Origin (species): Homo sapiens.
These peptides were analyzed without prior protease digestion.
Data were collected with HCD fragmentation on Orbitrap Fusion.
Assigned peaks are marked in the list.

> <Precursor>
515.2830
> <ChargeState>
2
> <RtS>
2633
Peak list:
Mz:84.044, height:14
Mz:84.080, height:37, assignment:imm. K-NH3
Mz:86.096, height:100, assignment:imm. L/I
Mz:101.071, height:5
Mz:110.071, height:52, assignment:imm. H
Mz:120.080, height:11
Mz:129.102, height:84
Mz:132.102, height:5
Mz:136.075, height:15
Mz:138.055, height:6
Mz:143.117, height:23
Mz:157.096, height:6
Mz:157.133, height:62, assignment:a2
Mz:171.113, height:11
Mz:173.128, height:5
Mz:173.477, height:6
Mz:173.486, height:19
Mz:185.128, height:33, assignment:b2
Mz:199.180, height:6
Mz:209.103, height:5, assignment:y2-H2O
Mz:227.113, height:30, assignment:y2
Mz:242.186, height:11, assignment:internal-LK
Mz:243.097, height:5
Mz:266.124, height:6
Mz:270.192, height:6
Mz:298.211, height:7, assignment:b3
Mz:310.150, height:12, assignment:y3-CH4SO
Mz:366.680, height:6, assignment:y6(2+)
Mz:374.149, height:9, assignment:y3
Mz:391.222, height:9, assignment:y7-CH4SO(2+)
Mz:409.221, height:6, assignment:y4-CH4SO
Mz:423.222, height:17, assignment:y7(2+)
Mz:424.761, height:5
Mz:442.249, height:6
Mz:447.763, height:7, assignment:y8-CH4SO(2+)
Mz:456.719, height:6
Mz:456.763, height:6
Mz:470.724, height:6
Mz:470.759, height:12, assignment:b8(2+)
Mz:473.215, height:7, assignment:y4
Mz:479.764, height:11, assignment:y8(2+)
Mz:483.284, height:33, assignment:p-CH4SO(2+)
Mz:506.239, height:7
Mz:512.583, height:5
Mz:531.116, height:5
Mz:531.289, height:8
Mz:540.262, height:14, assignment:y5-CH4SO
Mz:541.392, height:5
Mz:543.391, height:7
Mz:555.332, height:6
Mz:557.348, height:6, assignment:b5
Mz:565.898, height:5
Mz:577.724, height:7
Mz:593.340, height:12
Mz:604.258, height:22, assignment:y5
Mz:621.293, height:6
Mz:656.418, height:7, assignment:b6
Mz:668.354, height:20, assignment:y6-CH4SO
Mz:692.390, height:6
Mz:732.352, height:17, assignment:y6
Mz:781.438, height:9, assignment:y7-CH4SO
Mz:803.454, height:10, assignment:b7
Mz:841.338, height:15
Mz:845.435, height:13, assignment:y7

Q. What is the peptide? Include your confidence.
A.
- ALLKMVM[Oxidation]HA - 0.99